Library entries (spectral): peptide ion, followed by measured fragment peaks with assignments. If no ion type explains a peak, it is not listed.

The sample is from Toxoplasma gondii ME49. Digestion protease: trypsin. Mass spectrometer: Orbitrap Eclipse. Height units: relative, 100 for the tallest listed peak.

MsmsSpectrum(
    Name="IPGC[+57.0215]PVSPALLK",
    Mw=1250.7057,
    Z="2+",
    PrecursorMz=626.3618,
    msms={129.102: (10, "y1-H2O"), 130.086: (8, "y1-NH3"), 133.042: (11, "imm C(cam)"), 147.112: (14, "y1"), 155.081: (6, "int. PG"), 159.112: (21, "int. VS-CO"), 169.133: (8, "int. PV-CO"), 183.149: (12, "a2"), 187.106: (4, "int. VS"), 197.129: (5, "int. PV"), 211.144: (8, "b2"), 260.197: (8, "y2"), 268.167: (3, "b3"), 315.112: (37, "int. PGC[+57.0215]"), 400.200: (8, "a4"), 412.766: (5, "y8++"), 428.197: (9, "b4"), 492.781: (16, "y9++"), 511.233: (4, "int. PGC[+57.0215]PV"), 541.370: (17, "y5"), 569.818: (82, "y11++"), 598.267: (7, "int. PGC[+57.0215]PVS"), 628.403: (17, "y6"), 727.471: (5, "y7"), 824.523: (100, "y8"), 879.437: (19, "b9"), 984.558: (10, "y9"), 992.524: (15, "b10"), 1041.574: (41, "y10"), 1138.623: (12, "y11")}
)
Estimated confidence: 99%

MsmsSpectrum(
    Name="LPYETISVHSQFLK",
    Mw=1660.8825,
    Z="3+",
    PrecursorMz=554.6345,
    msms={110.071: (25, "imm H"), 120.081: (100, "imm F"), 129.102: (30, "y1-H2O"), 130.086: (20, "y1-NH3"), 136.075: (44, "imm Y"), 147.113: (38, "y1"), 183.149: (36, "a2"), 211.144: (18, "b2"), 260.196: (11, "y2"), 380.211: (23, "y6++"), 390.167: (23, "int. PYE"), 407.265: (10, "y3"), 516.942: (98, "y13+++"), 580.333: (22, "y10++"), 622.357: (42, "y5"), 635.841: (29, "y11-H2O++"), 644.852: (36, "y11++"), 717.370: (18, "b6"), 726.384: (58, "y12++"), 759.416: (52, "y6"), 774.905: (29, "y13++"), 858.491: (20, "y7"), 945.516: (80, "y8"), 1058.606: (23, "y9"), 1288.680: (14, "y11")}
)
Estimated confidence: 99%

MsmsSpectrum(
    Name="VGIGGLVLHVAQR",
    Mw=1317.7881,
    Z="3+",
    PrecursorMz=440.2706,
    msms={110.071: (11, "imm H"), 129.102: (11, "a2"), 143.118: (35, "int. GI-CO"), 157.097: (11, "b2"), 171.113: (14, "int. GI"), 175.119: (17, "y1"), 185.165: (7, "int. LV-CO"), 213.160: (4, "int. LV"), 223.155: (4, "int. LH-CO"), 228.134: (39, "int. GIG"), 237.135: (5, "int. HV"), 251.150: (7, "int. LH"), 270.180: (4, "b3"), 285.156: (8, "int. GIGG"), 299.208: (11, "a4"), 303.177: (5, "y2"), 305.675: (25, "y5++"), 327.203: (17, "b4"), 341.219: (6, "int. IGGL"), 350.219: (8, "int. VLH"), 362.216: (15, "y6++"), 374.215: (23, "y3"), 384.224: (6, "b5"), 411.750: (11, "y7++"), 468.294: (8, "y8++"), 473.283: (44, "y4"), 496.803: (9, "y9++"), 525.314: (48, "y10++"), 581.854: (6, "y11++"), 593.315: (5, "y5-NH3"), 610.343: (97, "y5"), 723.424: (100, "y6"), 822.492: (46, "y7"), 935.579: (7, "y8"), 992.596: (6, "y9"), 1049.615: (38, "y10")}
)
Estimated confidence: 99%

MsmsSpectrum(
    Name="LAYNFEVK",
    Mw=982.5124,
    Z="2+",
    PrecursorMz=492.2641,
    msms={84.080: (10, "imm K-NH3"), 86.096: (100, "imm L/I"), 102.055: (8, "imm E"), 120.081: (21, "imm F"), 129.102: (18, "y1-H2O"), 136.075: (27, "imm Y"), 147.112: (11, "y1"), 157.133: (34, "a2"), 185.128: (12, "b2"), 246.181: (12, "y2"), 277.119: (9, "int. FE"), 278.115: (12, "int. YN"), 357.211: (8, "y3-H2O"), 391.162: (10, "int. NFE"), 522.291: (13, "y4"), 554.226: (7, "int. YNFE"), 636.335: (18, "y5"), 799.398: (46, "y6"), 870.433: (29, "y7")}
)
Estimated confidence: 99%